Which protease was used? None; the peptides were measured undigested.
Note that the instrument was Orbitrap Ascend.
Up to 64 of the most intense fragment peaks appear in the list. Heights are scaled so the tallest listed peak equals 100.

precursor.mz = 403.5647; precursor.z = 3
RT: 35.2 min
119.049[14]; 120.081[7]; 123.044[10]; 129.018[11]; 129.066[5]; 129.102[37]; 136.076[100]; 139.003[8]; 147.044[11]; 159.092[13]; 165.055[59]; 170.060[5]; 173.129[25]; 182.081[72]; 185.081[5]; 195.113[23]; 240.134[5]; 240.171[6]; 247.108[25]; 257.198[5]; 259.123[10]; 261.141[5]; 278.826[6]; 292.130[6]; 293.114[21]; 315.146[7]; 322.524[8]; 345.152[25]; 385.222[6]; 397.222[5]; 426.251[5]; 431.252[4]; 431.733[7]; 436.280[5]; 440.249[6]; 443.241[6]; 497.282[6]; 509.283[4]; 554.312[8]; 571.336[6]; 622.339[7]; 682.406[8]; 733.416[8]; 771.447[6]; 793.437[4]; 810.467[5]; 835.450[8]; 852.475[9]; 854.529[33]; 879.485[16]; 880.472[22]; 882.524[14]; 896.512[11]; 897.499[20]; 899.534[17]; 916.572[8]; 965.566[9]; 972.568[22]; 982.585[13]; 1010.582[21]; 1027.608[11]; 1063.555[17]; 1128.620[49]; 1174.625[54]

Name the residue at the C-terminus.
Tyrosine, i.e. Y.

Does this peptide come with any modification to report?
The answer is no.

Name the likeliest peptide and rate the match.
KKWQKSLQY
Assignment confidence: near certain
Other contenders: none in contention

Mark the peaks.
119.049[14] ?; 120.081[7] ?; 123.044[10] ?; 129.018[11] ?; 129.066[5] ?; 129.102[37] b2 2+; 136.076[100] Imm-Y; 139.003[8] ?; 147.044[11] ?; 159.092[13] Imm-W; 165.055[59] ?; 170.060[5] ?; 173.129[25] ?; 182.081[72] y1; 185.081[5] ?; 195.113[23] ?; 240.134[5] ?; 240.171[6] b2-NH3; 247.108[25] ?; 257.198[5] b2; 259.123[10] ?; 261.141[5] ?; 278.826[6] ?; 292.130[6] y2-H2O; 293.114[21] y2-NH3; 315.146[7] ?; 322.524[8] ?; 345.152[25] ?; 385.222[6] b6-NH3 2+; 397.222[5] ?; 426.251[5] b3-NH3; 431.252[4] ?; 431.733[7] ?; 436.280[5] ?; 440.249[6] ?; 443.241[6] internal KWQ; 497.282[6] ?; 509.283[4] ?; 554.312[8] b4-NH3; 571.336[6] b4; 622.339[7] ?; 682.406[8] b5-NH3; 733.416[8] ?; 771.447[6] ?; 793.437[4] ?; 810.467[5] ?; 835.450[8] ?; 852.475[9] ?; 854.529[33] ?; 879.485[16] ?; 880.472[22] ?; 882.524[14] b7-NH3; 896.512[11] ?; 897.499[20] ?; 899.534[17] ?; 916.572[8] ?; 965.566[9] ?; 972.568[22] ?; 982.585[13] ?; 1010.582[21] b8-NH3; 1027.608[11] b8; 1063.555[17] y8-NH3; 1128.620[49] ?; 1174.625[54] ?